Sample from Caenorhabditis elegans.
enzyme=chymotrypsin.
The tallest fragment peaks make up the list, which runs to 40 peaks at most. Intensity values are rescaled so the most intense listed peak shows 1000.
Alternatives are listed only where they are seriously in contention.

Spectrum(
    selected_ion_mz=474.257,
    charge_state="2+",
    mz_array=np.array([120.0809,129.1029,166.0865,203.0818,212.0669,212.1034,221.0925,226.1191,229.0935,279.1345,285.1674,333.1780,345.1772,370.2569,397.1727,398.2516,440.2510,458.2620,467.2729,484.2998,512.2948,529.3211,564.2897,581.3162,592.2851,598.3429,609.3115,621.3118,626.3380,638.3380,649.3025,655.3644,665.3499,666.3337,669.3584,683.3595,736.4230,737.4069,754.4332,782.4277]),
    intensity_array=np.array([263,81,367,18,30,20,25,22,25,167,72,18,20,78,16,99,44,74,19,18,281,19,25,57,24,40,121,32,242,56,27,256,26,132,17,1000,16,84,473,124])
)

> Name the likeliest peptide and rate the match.
RQINNGVF (0.99)

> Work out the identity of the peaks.
120.0809 imm(F)
166.0865 y1
229.0935 int NN
285.1674 b2
333.1780 b6-H2O^2
370.2569 a3
398.2516 b3
484.2998 a4
512.2948 b4
598.3429 a5
609.3115 b5-NH3
626.3380 b5
655.3644 a6
665.3499 b6-H2O
666.3337 b6-NH3
683.3595 b6
754.4332 a7
782.4277 b7

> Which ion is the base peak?
Ion: b6. m/z: 683.3595. Corresponds to the first 6 residues (RQINNG), charge 1+.

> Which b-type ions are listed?
b2, b3, b4, b5, b6 and b7.

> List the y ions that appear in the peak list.
y1.

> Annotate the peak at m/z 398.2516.
mz=398.2516; ion=b3; description=the first 3 residues (RQI), charge 1+